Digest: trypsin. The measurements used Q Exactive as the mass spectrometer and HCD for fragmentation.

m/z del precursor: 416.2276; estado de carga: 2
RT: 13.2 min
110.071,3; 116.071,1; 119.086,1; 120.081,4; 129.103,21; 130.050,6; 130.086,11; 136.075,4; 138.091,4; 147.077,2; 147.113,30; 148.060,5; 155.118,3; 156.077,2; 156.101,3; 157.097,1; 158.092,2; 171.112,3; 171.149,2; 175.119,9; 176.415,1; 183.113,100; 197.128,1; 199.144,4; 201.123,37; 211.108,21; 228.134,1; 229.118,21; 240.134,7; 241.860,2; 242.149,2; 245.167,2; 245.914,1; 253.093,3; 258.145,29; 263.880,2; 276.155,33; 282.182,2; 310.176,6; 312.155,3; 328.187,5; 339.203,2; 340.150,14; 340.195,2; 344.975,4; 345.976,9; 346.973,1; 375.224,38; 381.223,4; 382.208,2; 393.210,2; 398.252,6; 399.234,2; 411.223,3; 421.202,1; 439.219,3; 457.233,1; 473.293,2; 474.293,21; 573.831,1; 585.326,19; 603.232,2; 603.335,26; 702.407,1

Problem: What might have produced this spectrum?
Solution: EVEVVEK (0.99)

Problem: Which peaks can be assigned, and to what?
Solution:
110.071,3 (?); 116.071,1 (?); 119.086,1 (?); 120.081,4 (?); 129.103,21 (y1-H2O+); 130.050,6 (?); 130.086,11 (y1-NH3+); 136.075,4 (?); 138.091,4 (?); 147.077,2 (?); 147.113,30 (y1+); 148.060,5 (?); 155.118,3 (?); 156.077,2 (?); 156.101,3 (?); 157.097,1 (?); 158.092,2 (?); 171.112,3 (?); 171.149,2 (int VV-CO); 175.119,9 (?); 176.415,1 (?); 183.113,100 (?); 197.128,1 (?); 199.144,4 (int VV); 201.123,37 (a2+); 211.108,21 (b2-H2O+); 228.134,1 (?); 229.118,21 (b2+); 240.134,7 (?); 241.860,2 (?); 242.149,2 (?); 245.167,2 (?); 245.914,1 (?); 253.093,3 (?); 258.145,29 (y2-H2O+); 263.880,2 (?); 276.155,33 (y2+); 282.182,2 (?); 310.176,6 (int VEV-H2O); 312.155,3 (?); 328.187,5 (int VEV); 339.203,2 (?); 340.150,14 (b3-H2O+); 340.195,2 (?); 344.975,4 (?); 345.976,9 (?); 346.973,1 (?); 375.224,38 (y3+); 381.223,4 (?); 382.208,2 (?); 393.210,2 (?); 398.252,6 (?); 399.234,2 (?); 411.223,3 (?); 421.202,1 (?); 439.219,3 (b4-H2O+); 457.233,1 (b4+); 473.293,2 (?); 474.293,21 (y4+); 573.831,1 (?); 585.326,19 (y5-H2O+); 603.232,2 (?); 603.335,26 (y5+); 702.407,1 (y6+)

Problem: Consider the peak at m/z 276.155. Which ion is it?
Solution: The peak at m/z 276.155 comes from y2+, that is, the last 2 residues (EK), charge 1+.

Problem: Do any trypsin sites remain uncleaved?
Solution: None present.